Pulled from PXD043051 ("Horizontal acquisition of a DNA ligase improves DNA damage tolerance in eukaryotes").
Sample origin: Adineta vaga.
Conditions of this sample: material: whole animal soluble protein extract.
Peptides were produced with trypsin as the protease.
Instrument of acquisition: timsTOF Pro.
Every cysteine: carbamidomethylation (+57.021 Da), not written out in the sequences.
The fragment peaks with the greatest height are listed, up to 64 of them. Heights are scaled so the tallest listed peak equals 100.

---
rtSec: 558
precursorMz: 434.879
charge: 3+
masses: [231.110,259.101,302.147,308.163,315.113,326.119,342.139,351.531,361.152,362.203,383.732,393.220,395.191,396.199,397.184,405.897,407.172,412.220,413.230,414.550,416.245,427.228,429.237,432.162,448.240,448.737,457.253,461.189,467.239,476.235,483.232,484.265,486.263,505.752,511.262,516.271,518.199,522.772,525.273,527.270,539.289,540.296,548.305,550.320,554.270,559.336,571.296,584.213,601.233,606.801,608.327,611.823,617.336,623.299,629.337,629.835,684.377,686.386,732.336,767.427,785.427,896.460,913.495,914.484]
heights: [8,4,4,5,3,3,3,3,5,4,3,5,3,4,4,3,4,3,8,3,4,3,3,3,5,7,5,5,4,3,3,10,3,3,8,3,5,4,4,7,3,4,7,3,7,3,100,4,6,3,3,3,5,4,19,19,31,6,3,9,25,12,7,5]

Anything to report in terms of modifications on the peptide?
None.

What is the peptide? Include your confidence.
GGGSMQTISATHR
Match confidence: 99%

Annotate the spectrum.
a4+ = 231.110, b4+ = 259.101, int MQT = 361.152, y7++ = 393.220, y3-NH3+ = 396.199, int SATH = 397.184, y3+ = 413.230, y8-H2O++ = 448.240, y8-NH3++ = 448.737, y8++ = 457.253, y4-NH3+ = 467.239, y4+ = 484.265, b6+ = 518.199, y9++ = 522.772, y5-NH3+ = 554.270, y5+ = 571.296, b7-H2O+ = 601.233, y12++ = 623.299, y6+ = 684.377, b8+ = 732.336, y7-H2O+ = 767.427, y7+ = 785.427, y8-NH3+ = 896.460, y8+ = 913.495

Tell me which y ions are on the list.
y3, y4, y5, y6, y7, y8, y9 and y12.